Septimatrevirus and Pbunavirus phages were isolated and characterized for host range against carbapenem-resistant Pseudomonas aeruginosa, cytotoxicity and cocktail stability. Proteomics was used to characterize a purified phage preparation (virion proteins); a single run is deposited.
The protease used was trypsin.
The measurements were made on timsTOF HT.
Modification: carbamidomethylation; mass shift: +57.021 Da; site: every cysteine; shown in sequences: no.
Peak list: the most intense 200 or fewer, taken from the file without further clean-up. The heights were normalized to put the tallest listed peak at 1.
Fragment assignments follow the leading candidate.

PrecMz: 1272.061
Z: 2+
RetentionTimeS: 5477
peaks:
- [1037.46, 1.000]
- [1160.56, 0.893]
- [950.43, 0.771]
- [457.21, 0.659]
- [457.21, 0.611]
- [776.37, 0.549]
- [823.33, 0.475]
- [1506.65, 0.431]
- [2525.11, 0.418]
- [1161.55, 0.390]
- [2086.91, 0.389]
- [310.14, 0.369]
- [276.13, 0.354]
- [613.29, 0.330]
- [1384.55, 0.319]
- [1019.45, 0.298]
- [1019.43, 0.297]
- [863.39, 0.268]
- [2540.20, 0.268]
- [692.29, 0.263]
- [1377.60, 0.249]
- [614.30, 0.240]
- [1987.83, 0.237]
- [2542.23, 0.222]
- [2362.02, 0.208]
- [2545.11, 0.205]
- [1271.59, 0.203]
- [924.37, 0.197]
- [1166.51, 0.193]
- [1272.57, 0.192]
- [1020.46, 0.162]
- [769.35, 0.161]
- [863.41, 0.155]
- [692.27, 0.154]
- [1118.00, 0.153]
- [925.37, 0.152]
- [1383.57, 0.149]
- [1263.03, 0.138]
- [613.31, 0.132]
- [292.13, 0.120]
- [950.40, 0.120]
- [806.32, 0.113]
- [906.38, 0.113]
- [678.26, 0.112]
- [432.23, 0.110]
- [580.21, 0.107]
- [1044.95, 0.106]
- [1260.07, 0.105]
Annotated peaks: 310.14 (y2+ +QY), 457.21 (y3+ +F), 613.29 (y5+ +GV), 776.37 (y6+ +Y), 863.39 (y7+ +S), 950.43 (y8+ +S), 1160.56 (y10+ +PI), 1377.60 (y12+ +GC), 1506.65 (y13+ +E), 692.29 (b6+), 823.33 (b7+ +M), 924.37 (b8+ +T), 1037.46 (b9+ +I), 1166.51 (b10+ +E), 1383.57 (b12+ +GC), 1987.83 (b18+), 2086.91 (b19+ +V), 2362.02 (b21+ +FQ), 292.13 (y2-H2O+), 806.32 (b7-NH3+), 906.38 (b8-H2O+), 1019.45 (b9-H2O+), 1263.03 (prec-H2O++), 276.13 (internal FQ), 432.23 (internal GVFQ), 614.30 (y5+ isotope), 925.37 (b8+ isotope), 1020.46 (b9-H2O+ isotope)
Top hit: IDENGYMTIEGCPISSYGVFQY [99%]
Mods: only the fixed ones
Calculated mass: 2542.1032 Da
Backbone bonds with an ion: 14 of 21
Protein match: Virion protein (A0A6M4B745)
Position in protein: 8-29
Neutral mass: 2542.107 Da
Specificity: one end was not made by the enzyme
Order taken from the database: I1-Y6, G11-C12, P13-I14